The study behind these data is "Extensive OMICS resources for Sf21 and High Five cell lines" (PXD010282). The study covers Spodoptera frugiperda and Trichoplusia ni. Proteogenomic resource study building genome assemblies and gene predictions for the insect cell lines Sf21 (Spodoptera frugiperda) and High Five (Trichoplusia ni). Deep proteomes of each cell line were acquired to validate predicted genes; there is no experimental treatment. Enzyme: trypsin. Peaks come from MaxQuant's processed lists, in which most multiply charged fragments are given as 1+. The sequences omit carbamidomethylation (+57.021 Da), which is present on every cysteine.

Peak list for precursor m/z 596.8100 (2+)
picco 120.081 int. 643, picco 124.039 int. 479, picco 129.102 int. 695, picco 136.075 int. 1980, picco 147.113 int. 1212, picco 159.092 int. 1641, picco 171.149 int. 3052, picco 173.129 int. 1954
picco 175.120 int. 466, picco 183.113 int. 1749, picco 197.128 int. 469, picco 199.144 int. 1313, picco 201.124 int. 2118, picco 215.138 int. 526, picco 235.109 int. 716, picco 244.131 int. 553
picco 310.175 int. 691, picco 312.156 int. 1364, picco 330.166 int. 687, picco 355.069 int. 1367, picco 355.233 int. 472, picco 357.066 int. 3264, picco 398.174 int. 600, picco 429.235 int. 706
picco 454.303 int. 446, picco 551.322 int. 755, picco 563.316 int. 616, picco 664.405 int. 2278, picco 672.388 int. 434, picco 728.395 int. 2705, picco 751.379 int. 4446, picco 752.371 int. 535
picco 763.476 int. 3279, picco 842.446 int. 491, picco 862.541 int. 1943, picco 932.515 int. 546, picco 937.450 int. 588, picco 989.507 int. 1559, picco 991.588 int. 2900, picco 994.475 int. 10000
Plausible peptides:
* VVGWGMTSLSR (very strong, 99%)
PTMs: none
Elemental formula: C52H85N15O15S
Calculated mass: 1191.6070 Da
Matched intensity: 36%
Backbone bonds with an ion: 5 of 10
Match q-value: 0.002
Observed mass: 1191.605 Da
Stretches of unproven order: G5-M6, T7-S10
Assignments: immonium W 159.092, a2 171.149, y1 175.120, b2 199.144, y5 563.316, y7 751.379, y8 937.450, y9 994.475